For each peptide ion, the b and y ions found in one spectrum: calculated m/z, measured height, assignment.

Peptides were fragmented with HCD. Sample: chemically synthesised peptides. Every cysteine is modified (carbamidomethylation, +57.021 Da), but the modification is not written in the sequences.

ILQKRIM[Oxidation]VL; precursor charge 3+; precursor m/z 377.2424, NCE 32
132.102 100 y1
227.175 44 b2
231.170 17 y2
320.219 9 b5(2+)
355.234 18 b3
376.761 8 b6(2+)
450.278 38 b7(2+)
452.276 19 y7(2+)
508.818 28 y8(2+)
639.430 14 b5
647.391 11 y5
775.486 34 y6
899.549 15 b7
903.544 19 y7

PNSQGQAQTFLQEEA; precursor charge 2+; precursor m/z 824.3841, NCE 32
212.103 60 b2
219.098 32 y2
299.135 40 b3
348.140 33 y3
427.194 77 b4
476.199 34 y4
484.215 27 b5
589.283 15 y5
612.274 100 b6
683.311 63 b7
736.351 5 y6
811.369 67 b8
912.417 64 b9
1059.485 67 b10
1172.569 34 b11
1300.628 16 b12
1429.671 6 b13

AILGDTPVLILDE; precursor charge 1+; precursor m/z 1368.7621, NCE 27
148.060 1 y1
185.128 4 b2
263.087 2 y2
298.213 7 b3
355.234 3 b4
376.171 4 y3
470.261 7 b5
489.255 6 y4
571.309 64 b6
602.340 7 y5
668.361 12 b7
767.430 74 b8
798.461 70 y7
880.514 100 b9
899.508 8 y8
993.598 74 b10
1071.557 2 y10
1106.682 16 b11
1184.641 4 y11
1221.709 6 b12

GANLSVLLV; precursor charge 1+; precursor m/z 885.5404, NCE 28
231.170 12 y2
243.109 44 b3
356.193 52 b4
443.225 30 b5
542.293 80 b6
655.377 100 b7
768.461 54 b8

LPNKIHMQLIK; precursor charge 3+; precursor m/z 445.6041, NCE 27
147.113 10 y1
187.144 9 y3(2+)
211.144 3 b2
260.197 3 y2
316.694 1 y5(2+)
325.187 1 b3
352.216 1 b6(2+)
373.281 1 y3
385.223 2 y6(2+)
417.736 1 b7(2+)
441.765 1 y7(2+)
453.282 6 b4
481.766 15 b8(2+)
501.340 3 y4
505.813 6 y8(2+)
538.308 17 b9(2+)
562.834 20 y9(2+)
594.850 3 b10(2+)
611.360 100 y10(2+)
632.380 6 y5
769.439 10 y6
882.523 6 y7
962.524 2 b8
1010.618 2 y8
1075.608 4 b9
1124.661 1 y9

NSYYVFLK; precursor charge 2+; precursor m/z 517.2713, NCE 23
147.113 11 y1
202.082 46 b2
260.197 7 y2
335.202 1 y5(2+)
365.146 21 b3
407.265 21 y3
416.734 7 y6(2+)
460.250 11 y7(2+)
506.334 24 y4
528.209 4 b4
627.277 2 b5
669.397 89 y5
774.346 1 b6
832.460 100 y6
887.430 1 b7
919.492 24 y7

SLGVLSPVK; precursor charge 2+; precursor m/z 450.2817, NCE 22
147.113 2 y1
201.123 44 b2
246.181 1 y2
258.145 12 b3
272.179 1 y5(2+)
321.713 1 y6(2+)
343.234 4 y3
350.224 1 y7(2+)
357.213 8 b4
406.766 4 y8(2+)
430.266 9 y4
470.297 2 b5
543.350 25 y5
557.329 1 b6
642.419 5 y6
654.382 1 b7
699.440 100 y7
753.451 1 b8
812.524 1 y8

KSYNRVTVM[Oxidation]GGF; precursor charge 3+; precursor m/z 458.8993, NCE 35
166.086 100 y1
216.134 2 b2
223.108 20 y2
280.129 3 y3
325.174 2 b5(2+)
374.709 3 b6(2+)
425.233 21 b7(2+)
427.165 1 y4
441.729 1 y8(2+)
474.767 87 b8(2+)
498.750 1 y9(2+)
548.284 8 b9(2+)
576.795 9 b10(2+)
605.306 6 b11(2+)
649.342 2 b5
748.410 1 b6
849.458 2 b7
948.526 2 b8
996.493 1 y9

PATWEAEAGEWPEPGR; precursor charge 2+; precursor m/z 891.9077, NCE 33
169.097 89 b2
175.119 35 y1
232.140 5 y2
270.145 81 b3
329.193 100 y3
456.224 19 b4
458.236 7 y4
555.289 86 y5
585.267 20 b5
656.304 19 b6
741.368 60 y6
785.346 14 b7
856.384 9 b8
927.432 68 y8
998.469 67 y9
1127.512 52 y10
1198.549 98 y11
1327.591 61 y12
1513.671 35 y13
1614.718 22 y14
1685.755 11 y15

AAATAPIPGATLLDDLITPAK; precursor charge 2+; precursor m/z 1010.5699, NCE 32
143.081 4 b2
147.113 16 y1
214.119 9 b3
218.150 9 y2
315.166 28 b4
315.203 100 y3
386.203 30 b5
416.250 37 y4
529.334 8 y5
642.419 16 y6
712.903 22 y14(2+)
757.445 15 y7
872.472 14 y8
985.556 14 y9
1098.641 10 y10
1199.688 17 y11
1327.747 28 y13
1424.800 50 y14

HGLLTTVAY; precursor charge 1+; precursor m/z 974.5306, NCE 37
182.081 2 y1
195.088 100 b2
253.118 2 y2
308.172 88 b3
421.256 28 b4
522.303 6 b5
623.351 5 b6
722.420 2 b7